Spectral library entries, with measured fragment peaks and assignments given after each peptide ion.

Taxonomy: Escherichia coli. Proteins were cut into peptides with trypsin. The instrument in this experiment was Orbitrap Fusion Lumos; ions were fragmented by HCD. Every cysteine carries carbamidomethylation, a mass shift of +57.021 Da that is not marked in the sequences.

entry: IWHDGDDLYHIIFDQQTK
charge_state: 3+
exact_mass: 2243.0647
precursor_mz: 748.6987
mz: [159.092, 175.119, 178.282, 178.288, 187.087, 199.181, 227.176, 241.083, 248.161, 253.094, 272.125, 272.176, 274.188, 298.104, 300.171, 316.115, 357.214, 365.183, 376.220, 383.194, 385.209, 389.215, 411.189, 429.199, 437.231, 477.193, 484.278, 486.268, 487.253, 496.278, 502.300, 504.279, 522.221, 524.274, 533.735, 540.170, 552.258, 565.306, 570.232, 612.777, 615.384, 619.306, 621.280, 626.774, 635.306, 646.837, 648.976, 669.319, 683.317, 703.379, 705.328, 711.003, 721.324, 724.307, 726.416, 734.365, 739.391, 739.862, 742.695, 743.029, 743.444, 752.358, 757.387, 760.893, 761.397, 766.376, 769.495, 816.318, 839.334, 840.458, 846.917, 849.384, 858.472, 870.907, 879.460, 890.513, 899.428, 904.431, 934.939, 952.418, 953.377, 954.503, 963.957, 972.515, 972.961, 992.544, 1002.402, 1012.512, 1026.634, 1057.035, 1066.000, 1066.455, 1067.585, 1085.598, 1087.491, 1111.583, 1115.483, 1129.602, 1292.671, 1441.644]
I: [5, 8, 3, 34, 4, 6, 4, 4, 11, 5, 5, 11, 22, 5, 18, 4, 5, 5, 3, 15, 5, 11, 13, 3, 18, 16, 5, 5, 8, 5, 8, 11, 8, 6, 10, 6, 7, 18, 6, 9, 8, 9, 5, 37, 10, 4, 100, 5, 28, 11, 6, 22, 5, 4, 4, 4, 13, 51, 7, 12, 9, 4, 3, 5, 5, 29, 6, 17, 9, 4, 14, 3, 6, 11, 66, 6, 4, 39, 4, 11, 5, 13, 6, 20, 74, 33, 4, 7, 6, 31, 6, 3, 7, 6, 3, 5, 30, 14, 4, 3]
label: ["imm W", null, null, null, null, "internal-II-CO", "internal-II", null, "y2", "internal-HD", null, "a2", null, null, "b2", null, null, null, "y3", null, null, null, null, null, "b3", null, null, "y4-H2O", "y4-NH3", null, null, "y4", null, null, null, null, "b4", "y9++", null, null, null, "y5", null, "b10++", null, "y10++", "y16+++", null, "b11++", "y11++", null, "y17+++", null, "b6", null, null, null, "b12++", "precursor-H2O+++", "precursor-NH3+++", null, null, null, "y12++", "y12++ M+1", "y6", null, null, "b7", null, "y14++", null, null, "b14++", "y7", null, null, "y15++", "b15++", "b8", null, null, "y16-H2O++", null, "y16++", "y8", null, null, null, null, "y17++", null, null, null, "a9", "y9-H2O", "b9", "y9", "y10", null]
Estimated probability: 99%

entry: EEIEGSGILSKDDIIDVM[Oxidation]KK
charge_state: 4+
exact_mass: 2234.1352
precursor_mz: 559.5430
mz: [178.284, 178.289, 195.077, 197.129, 200.177, 201.124, 213.088, 215.140, 216.135, 223.072, 231.098, 241.083, 242.187, 243.135, 259.093, 261.160, 287.172, 300.157, 308.162, 313.115, 315.168, 326.172, 331.162, 354.167, 359.157, 372.178, 375.216, 398.205, 422.245, 426.200, 431.759, 444.247, 446.190, 472.242, 474.598, 483.210, 490.519, 490.769, 495.022, 495.272, 500.236, 512.307, 521.313, 530.965, 541.264, 546.035, 550.306, 550.337, 550.538, 550.789, 554.268, 554.308, 554.600, 555.040, 555.291, 567.305, 568.979, 572.342, 572.981, 573.315, 578.984, 591.311, 594.995, 600.999, 609.991, 610.324, 615.994, 621.998, 636.340, 647.684, 654.350, 659.693, 672.358, 678.893, 685.427, 687.325, 689.691, 693.397, 701.885, 704.396, 710.891, 749.424, 767.434, 789.380, 795.945, 796.445, 835.972, 839.462, 839.962, 867.970, 868.472, 873.433, 900.994, 932.492, 984.465, 986.519, 1002.476, 1092.562, 1097.549, 1115.560]
I: [3, 9, 4, 2, 2, 2, 7, 9, 2, 2, 9, 16, 3, 15, 14, 3, 3, 2, 3, 2, 3, 17, 2, 21, 4, 2, 6, 6, 2, 3, 2, 2, 4, 2, 2, 9, 5, 5, 25, 30, 2, 4, 4, 8, 3, 2, 2, 2, 3, 5, 2, 2, 3, 18, 24, 3, 2, 3, 3, 6, 100, 4, 3, 2, 3, 5, 42, 78, 19, 2, 13, 34, 3, 3, 2, 2, 3, 2, 2, 2, 20, 11, 2, 2, 4, 5, 2, 2, 3, 8, 12, 5, 2, 5, 5, 4, 3, 2, 2, 3]
label: [null, null, null, null, null, "internal-LS", null, "internal-EI-CO", "internal-SK", null, "a2", "b2-H2O", null, "internal-EI", "b2", "y4++", null, "internal-IEG", null, null, "internal-GSGI", null, "internal-SKD", "b3-H2O", "internal-KDD", "b3", "y6++", null, "y3", null, "y7++", "internal-LSKD", "internal-SKDD", "internal-KDDI", null, "b4-H2O", null, null, "y18++++", "y18++++ M+1", null, null, "y4", "y14+++", null, null, null, null, null, null, null, null, null, "precursor-H2O++++", "precursor-NH3++++", null, null, "y5-CH4SO", null, null, "y16+++", null, null, null, null, null, null, "y17+++", "y5", null, "y11++", "y18+++", null, "y12-CH4SO++", "y6-CH4SO", "b13++", null, null, "y12-H2O++", null, "y12++", "y6", "y13++", null, "y14++", "y14++ M+1", "y16-CH4SO++", "y15++", "y15++ M+1", "y16++", "y16++ M+1", null, null, "y17++", null, null, null, "y9", null, null]
Estimated probability: 99%

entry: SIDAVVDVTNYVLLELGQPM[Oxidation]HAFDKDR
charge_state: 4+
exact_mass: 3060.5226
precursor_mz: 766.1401
mz: [159.077, 171.150, 173.129, 175.120, 178.286, 178.291, 187.072, 201.124, 215.103, 227.176, 241.119, 243.135, 286.141, 314.172, 316.152, 341.147, 355.163, 359.194, 369.178, 373.173, 385.210, 387.189, 415.220, 418.243, 458.263, 468.248, 478.232, 486.258, 500.238, 534.767, 566.766, 567.316, 585.327, 593.260, 595.973, 599.306, 622.285, 627.307, 630.796, 638.827, 659.307, 682.345, 683.851, 692.328, 700.354, 715.849, 716.112, 721.364, 748.372, 751.377, 755.048, 756.879, 757.378, 761.638, 761.890, 771.366, 780.371, 787.435, 788.070, 791.397, 799.424, 804.915, 820.742, 826.413, 836.913, 853.433, 853.764, 859.435, 861.456, 876.935, 888.435, 892.459, 893.455, 900.520, 910.991, 912.456, 916.137, 942.989, 947.974, 954.480, 977.463, 997.510, 1014.516, 1024.521, 1068.525, 1075.545, 1081.542, 1100.067, 1132.066, 1133.525, 1177.578, 1181.601, 1207.115, 1230.604, 1235.677, 1239.115, 1257.151, 1276.645, 1288.649, 1317.605]
I: [4, 4, 81, 7, 20, 8, 10, 38, 6, 3, 4, 4, 25, 8, 37, 4, 6, 5, 7, 4, 9, 39, 4, 6, 10, 22, 4, 34, 6, 4, 20, 6, 13, 4, 4, 4, 4, 6, 7, 4, 43, 3, 5, 8, 6, 32, 4, 4, 6, 3, 10, 6, 14, 5, 5, 6, 37, 8, 14, 3, 5, 4, 4, 36, 50, 4, 9, 100, 11, 4, 4, 30, 71, 4, 5, 5, 14, 46, 6, 70, 4, 5, 3, 21, 8, 5, 21, 6, 46, 5, 13, 12, 8, 4, 5, 48, 3, 5, 32, 4]
label: ["internal-DA-CO", null, "a2", "y1", null, null, "internal-DA", "b2", "internal-VD", "internal-LL", null, "internal-LE", "internal-DAV", "internal-VVD", "b3", null, null, "a4", "b4-H2O", null, "internal-DAVV", "b4", "internal-VDVT", "y3", "a5", "b5-H2O", "internal-VTNY", "b5", null, "y9-CH4SO++", "y9++", "b6-H2O", "b6", null, "y15+++", null, "y10-NH3++", "y11-CH4SO++", "y10++", null, "y11++", "b7-H2O", "y12-CH4SO++", null, "b7", "y12++", "y25++++", "y18+++", "y13-CH4SO++", "y6", "y19+++", null, null, "precursor-H2O++++", "precursor-NH3++++", "y13-H2O++", "y13++", null, "y20+++", null, "b8", "y14-CH4SO++", null, "y21+++", "y14++", null, null, "y22+++", "y15-CH4SO++", null, "y7", "y23+++", "y15++", null, "y16-CH4SO++", null, "y24+++", "y16++", null, "y25+++", null, null, "b10", "y17++", "y9-CH4SO", null, "y18++", "y19-CH4SO++", "y19++", null, "b11", "y20++", "y21-CH4SO++", "y21-NH3++", null, "y21++", null, "b12", "y22++", "y11"]
Estimated probability: 99%

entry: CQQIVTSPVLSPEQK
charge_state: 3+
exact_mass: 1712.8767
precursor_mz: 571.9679
mz: [157.134, 169.134, 173.129, 175.120, 178.285, 178.290, 185.129, 185.140, 197.129, 201.124, 215.140, 216.099, 232.141, 242.187, 246.124, 274.160, 275.172, 284.198, 289.098, 312.157, 314.173, 315.159, 326.173, 356.678, 365.683, 383.194, 391.188, 400.193, 402.247, 408.226, 417.156, 448.721, 449.258, 457.725, 484.242, 487.621, 492.774, 498.278, 498.611, 501.269, 507.260, 530.241, 531.290, 538.289, 539.281, 548.304, 551.289, 551.625, 554.283, 556.962, 559.962, 563.282, 563.802, 565.642, 565.969, 566.304, 579.323, 588.301, 607.820, 608.760, 613.284, 629.310, 643.845, 660.334, 671.689, 700.387, 701.386, 712.347, 728.336, 730.359, 732.866, 742.882, 747.860, 749.912, 754.376, 755.903, 760.386, 761.382, 764.908, 769.390, 769.891, 781.369, 799.379, 800.454, 817.390, 818.480, 832.418, 859.456, 877.435, 892.456, 897.507, 929.435, 947.445, 969.452, 984.538, 992.471, 1013.512, 1046.514, 1056.498, 1085.585]
I: [21, 35, 2, 4, 6, 5, 11, 2, 25, 6, 4, 2, 3, 20, 2, 3, 2, 2, 3, 12, 3, 2, 2, 5, 3, 6, 7, 12, 3, 3, 5, 5, 32, 4, 3, 3, 7, 2, 2, 12, 4, 11, 6, 3, 2, 2, 2, 2, 4, 3, 6, 14, 3, 5, 5, 7, 3, 21, 2, 2, 2, 8, 10, 10, 2, 17, 28, 6, 3, 3, 2, 6, 2, 6, 2, 7, 4, 19, 37, 3, 4, 3, 7, 8, 9, 5, 19, 2, 4, 2, 21, 3, 100, 2, 3, 2, 5, 21, 2, 3]
label: [null, null, null, null, null, null, null, null, null, null, null, null, null, null, null, null, "y2", null, "b2", null, null, null, null, null, null, null, null, null, null, null, "b3", null, "y8++", null, "y4-NH3", null, "y9++", null, null, "y4", null, "b4", null, null, null, null, null, null, null, null, null, null, null, null, "precursor-H2O+++", "precursor-H2O+++ M+1", null, "y5", null, null, null, "b5", null, null, null, null, "y6", "b6-H2O", null, "b6", null, null, null, null, null, null, null, null, null, null, null, null, "b7-H2O", "y7", "b7", null, null, null, null, null, "y8", null, null, null, "y9", null, "b9", null, null, "y10"]
Estimated probability: 99%

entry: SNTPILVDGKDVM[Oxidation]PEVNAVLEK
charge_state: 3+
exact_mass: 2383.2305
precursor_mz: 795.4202
mz: [157.134, 173.129, 175.119, 178.284, 178.289, 183.150, 193.101, 201.124, 202.083, 211.145, 213.088, 242.187, 257.125, 275.136, 293.652, 303.131, 324.230, 389.240, 478.195, 489.241, 496.205, 499.781, 530.190, 542.790, 554.211, 571.238, 573.299, 586.296, 607.370, 608.342, 628.416, 642.290, 660.301, 678.313, 689.341, 693.851, 694.713, 695.047, 696.323, 699.454, 707.411, 722.393, 722.727, 725.423, 728.396, 738.877, 740.930, 741.359, 743.869, 749.360, 749.394, 754.718, 759.370, 767.399, 772.456, 772.906, 774.757, 777.381, 783.744, 786.418, 787.872, 789.052, 789.417, 799.389, 808.396, 808.897, 812.538, 817.403, 830.420, 879.954, 890.430, 896.429, 897.432, 899.435, 905.524, 923.534, 936.497, 977.476, 993.037, 998.481, 998.555, 1009.565, 1010.067, 1041.565, 1053.030, 1054.642, 1083.015, 1092.019, 1092.090, 1092.590, 1097.590, 1113.506, 1113.576, 1146.593, 1201.543, 1239.666, 1359.685, 1386.691, 1476.747, 1480.855]
I: [5, 17, 9, 18, 55, 11, 6, 9, 31, 9, 7, 10, 5, 5, 10, 35, 5, 6, 6, 10, 6, 15, 5, 5, 7, 6, 11, 55, 5, 5, 5, 5, 19, 11, 7, 17, 50, 78, 9, 17, 5, 20, 35, 7, 13, 16, 7, 12, 13, 24, 5, 7, 43, 8, 5, 15, 5, 50, 5, 5, 7, 36, 68, 5, 9, 12, 9, 5, 30, 34, 10, 13, 14, 17, 16, 16, 34, 12, 10, 5, 70, 9, 14, 100, 7, 9, 7, 18, 10, 20, 8, 6, 10, 6, 5, 5, 5, 9, 11, 12]
label: [null, null, null, null, null, null, null, null, "b2", null, null, null, null, "a3", null, "b3", "internal-PIL", "y3", null, null, null, "y9++", null, null, null, null, "y10++", null, null, "b6-H2O", null, null, null, null, null, "b13++", "y19+++", "y19+++ M+1", null, null, "b7-H2O", null, null, "b7", "y20+++", null, null, null, null, null, null, null, null, null, "y7", "y14++", null, null, null, null, null, null, "precursor-H2O+++", null, null, null, null, null, "y15++", "y16++", null, null, null, null, null, null, "y17++", null, "y18++", null, "y9", "y19-CH4SO++", "y19-CH4SO++ M+1", "y19++", null, null, null, null, "y20++", "y20++ M+1", null, null, null, null, null, "b12", "y12", "b13", null, null]
Estimated probability: 99%